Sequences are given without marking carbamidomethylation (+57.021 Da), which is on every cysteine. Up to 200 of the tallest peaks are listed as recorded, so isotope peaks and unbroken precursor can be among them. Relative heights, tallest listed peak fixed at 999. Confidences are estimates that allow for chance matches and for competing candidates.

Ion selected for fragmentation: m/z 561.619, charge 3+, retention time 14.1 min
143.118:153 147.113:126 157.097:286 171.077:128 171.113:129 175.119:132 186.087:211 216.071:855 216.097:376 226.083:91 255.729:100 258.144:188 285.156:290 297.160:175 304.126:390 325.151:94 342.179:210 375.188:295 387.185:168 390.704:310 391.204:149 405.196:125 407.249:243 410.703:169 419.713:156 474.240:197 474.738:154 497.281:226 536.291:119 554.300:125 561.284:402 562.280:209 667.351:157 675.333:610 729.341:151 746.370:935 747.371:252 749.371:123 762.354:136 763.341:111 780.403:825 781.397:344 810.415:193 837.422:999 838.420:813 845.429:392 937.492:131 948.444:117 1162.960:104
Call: RLHEGSSAVANGVEEK
Certainty: 99%
Mods: none
Formula: C69H115N23O26
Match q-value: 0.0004
Protein: Septin 9 (SEPTIN9, A0A3Q1MB56)
Position in protein: 563-578
Taxon: Bos taurus
Precursor neutral mass: 1681.835 Da
Annotation:
- y7, 746.37
- y6, 675.33
- y8, 845.43
- b7-H2O++, 375.19
- int(VAN), 285.16
- y7 isotope, 747.37
- b3, 407.25
- int(VANG), 342.18
- y2-H2O, 258.14
- b5++, 297.16
- b8-H2O++, 410.70
- y3-H2O, 387.19
- b8++, 419.71
- y7-NH3, 729.34
- b9, 937.49
- y1, 147.11
- y3, 405.20
- b7-H2O, 749.37
- b4, 536.29

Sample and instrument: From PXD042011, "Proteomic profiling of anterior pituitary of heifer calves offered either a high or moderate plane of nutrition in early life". Taxonomy: Bos taurus. The study asks how an enhanced plane of nutrition in early life affects the anterior pituitary proteome of heifer calves. Calves were fed a high or moderate plane of nutrition from 3 to 21 weeks of age. Anterior pituitary tissue was then harvested for label-free proteomics. Sample details: material: anterior pituitary; time: 21 weeks of age. The digesting enzyme was trypsin. Fragmentation by HCD; spectra measured on Q Exactive HF.